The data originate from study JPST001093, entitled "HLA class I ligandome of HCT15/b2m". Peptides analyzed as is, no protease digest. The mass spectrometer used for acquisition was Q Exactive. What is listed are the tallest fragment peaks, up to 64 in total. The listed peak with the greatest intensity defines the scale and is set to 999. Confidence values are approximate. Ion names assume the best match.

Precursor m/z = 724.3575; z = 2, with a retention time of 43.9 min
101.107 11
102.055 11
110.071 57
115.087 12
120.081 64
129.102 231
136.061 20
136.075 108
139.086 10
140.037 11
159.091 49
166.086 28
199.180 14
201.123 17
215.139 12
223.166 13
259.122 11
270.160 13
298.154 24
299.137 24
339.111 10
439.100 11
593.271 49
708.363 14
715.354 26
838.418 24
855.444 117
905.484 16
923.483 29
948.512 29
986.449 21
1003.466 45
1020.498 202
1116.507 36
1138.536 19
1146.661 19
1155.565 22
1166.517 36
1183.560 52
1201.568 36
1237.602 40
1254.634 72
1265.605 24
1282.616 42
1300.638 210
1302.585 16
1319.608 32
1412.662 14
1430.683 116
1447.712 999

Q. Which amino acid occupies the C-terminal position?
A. Phenylalanine, F.

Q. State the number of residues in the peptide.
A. Residues: 10.

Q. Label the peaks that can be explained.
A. y1 +F at 166.09, y6 at 855.44, y9 +WYD at 1319.61, b4 at 593.27, b7 +RRD at 1020.50, b8 +Y at 1183.56, b9 +V at 1282.62, y6-NH3 at 838.42, y8-NH3 at 1116.51, y9-NH3 at 1302.59, b2-NH3 at 298.15, b7-NH3 at 1003.47, b9-NH3 at 1265.61, a1 at 101.11, a8 at 1155.57, a9 at 1254.63, prec-H2O++ at 715.35, prec at 1447.71, imm. F at 120.08, imm. Y at 136.08, imm. W at 159.09

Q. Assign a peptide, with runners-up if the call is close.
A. KWYDRRDYVF
Certainty: 99%

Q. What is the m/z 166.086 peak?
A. The identity of the m/z 166.086 peak is y1: the last residue (F), charge 1+.

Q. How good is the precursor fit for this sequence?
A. Theoretical m/z 724.3595; mass error -2.8 ppm.

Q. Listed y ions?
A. y1, y6 and y9.

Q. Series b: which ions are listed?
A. b4, b7, b8 and b9.